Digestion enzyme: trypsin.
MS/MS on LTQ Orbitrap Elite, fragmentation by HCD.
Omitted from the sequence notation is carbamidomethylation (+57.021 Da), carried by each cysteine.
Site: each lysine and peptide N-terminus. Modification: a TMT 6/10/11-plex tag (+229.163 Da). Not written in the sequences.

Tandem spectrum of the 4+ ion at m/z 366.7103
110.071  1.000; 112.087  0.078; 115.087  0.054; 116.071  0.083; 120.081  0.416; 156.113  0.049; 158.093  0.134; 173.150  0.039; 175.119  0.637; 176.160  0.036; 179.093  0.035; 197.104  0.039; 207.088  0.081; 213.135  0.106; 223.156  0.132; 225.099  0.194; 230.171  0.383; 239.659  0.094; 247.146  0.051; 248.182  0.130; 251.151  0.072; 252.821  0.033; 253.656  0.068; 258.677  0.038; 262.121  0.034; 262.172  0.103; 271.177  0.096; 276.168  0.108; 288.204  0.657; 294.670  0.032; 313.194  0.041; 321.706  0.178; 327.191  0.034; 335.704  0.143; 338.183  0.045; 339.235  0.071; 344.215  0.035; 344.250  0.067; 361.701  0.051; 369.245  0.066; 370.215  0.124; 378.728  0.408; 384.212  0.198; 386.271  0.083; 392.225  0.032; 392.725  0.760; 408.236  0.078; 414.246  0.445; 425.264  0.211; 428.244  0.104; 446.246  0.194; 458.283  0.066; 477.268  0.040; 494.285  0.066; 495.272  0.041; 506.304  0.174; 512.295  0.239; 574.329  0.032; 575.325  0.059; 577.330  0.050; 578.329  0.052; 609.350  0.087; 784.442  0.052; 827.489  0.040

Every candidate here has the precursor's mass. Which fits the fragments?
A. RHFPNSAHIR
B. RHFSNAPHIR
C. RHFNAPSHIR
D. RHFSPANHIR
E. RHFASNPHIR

C, that is, RHFNAPSHIR.

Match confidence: 0.99
Peaks accounted for:
imm H 110.071
imm R-NH3 112.087
imm F 120.081
y1-NH3 158.093
y1 175.119
SH-CO internal 197.104
SH-H2O internal 207.088
y3++ 213.135
HI-CO internal 223.156
SH internal 225.099
cleaved tag 230.171
HI internal 251.151
b2-NH3++ 253.656
FN internal 262.121
b2++ 262.172
y2-NH3 271.177
y2 288.204
b3-NH3++ 327.191
b3++ 335.704
SHI internal 338.183
b4-NH3++ 384.212
b1 386.271
b4++ 392.725
y3-NH3 408.236
y3 425.264
b5++ 428.244
y4-H2O 494.285
y4-NH3 495.272
b2-NH3 506.304
y4 512.295
y5 609.350
b4 784.442